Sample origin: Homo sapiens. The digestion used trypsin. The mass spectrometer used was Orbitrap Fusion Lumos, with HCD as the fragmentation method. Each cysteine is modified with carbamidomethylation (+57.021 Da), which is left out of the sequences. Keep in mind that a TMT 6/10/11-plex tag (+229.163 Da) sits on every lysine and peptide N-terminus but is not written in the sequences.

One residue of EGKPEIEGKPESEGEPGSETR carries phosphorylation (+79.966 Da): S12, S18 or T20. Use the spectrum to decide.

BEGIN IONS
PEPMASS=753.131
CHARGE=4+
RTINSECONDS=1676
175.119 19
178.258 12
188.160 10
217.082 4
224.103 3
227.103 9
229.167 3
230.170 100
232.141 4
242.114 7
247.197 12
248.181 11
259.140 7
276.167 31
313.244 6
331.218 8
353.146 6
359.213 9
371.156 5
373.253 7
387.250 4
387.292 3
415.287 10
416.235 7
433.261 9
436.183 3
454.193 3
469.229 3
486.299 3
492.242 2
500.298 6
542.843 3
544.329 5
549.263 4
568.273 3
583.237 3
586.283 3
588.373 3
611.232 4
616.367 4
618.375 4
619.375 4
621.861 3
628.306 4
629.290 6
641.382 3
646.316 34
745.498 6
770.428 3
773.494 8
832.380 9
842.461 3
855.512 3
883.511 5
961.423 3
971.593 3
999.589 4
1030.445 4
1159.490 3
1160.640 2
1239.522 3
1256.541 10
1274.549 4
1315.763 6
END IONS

The modified residue is S12: EGKPEIEGKPES(ph)EGEPGSETR. On the basis of y5 at 549.263, y6 at 646.316 and y8 at 832.380, the site that fits is S12, not S18. Putting the modification on S12 matches y2 at 276.167, y6 at 646.316 and y8 at 832.380; putting it on T20 does not.

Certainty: 99%
Annotation:
m/z 175.119: y1
m/z 276.167: y2
m/z 492.242: y4
m/z 549.263: y5
m/z 646.316: y6
m/z 832.380: y8
m/z 961.423: y9
m/z 359.213: b1
m/z 416.235: b2
m/z 773.494: b3
m/z 387.250: b3++
m/z 999.589: b5
m/z 500.298: b5++
m/z 259.140: y2-NH3
m/z 628.306: y6-H2O
m/z 629.290: y6-NH3
m/z 1030.445: y10-H3PO4
m/z 1159.490: y11-H3PO4
m/z 1256.541: y12-H3PO4
m/z 331.218: a1
m/z 745.498: a3
m/z 971.593: a5
m/z 224.103: internal PGS-H2O
m/z 242.114: internal PGS
m/z 371.156: internal EPGS
m/z 469.229: internal PEIE
m/z 544.329: internal EGK
m/z 641.382: internal GKPE
m/z 883.511: internal PEIEGK
m/z 230.170: whole tag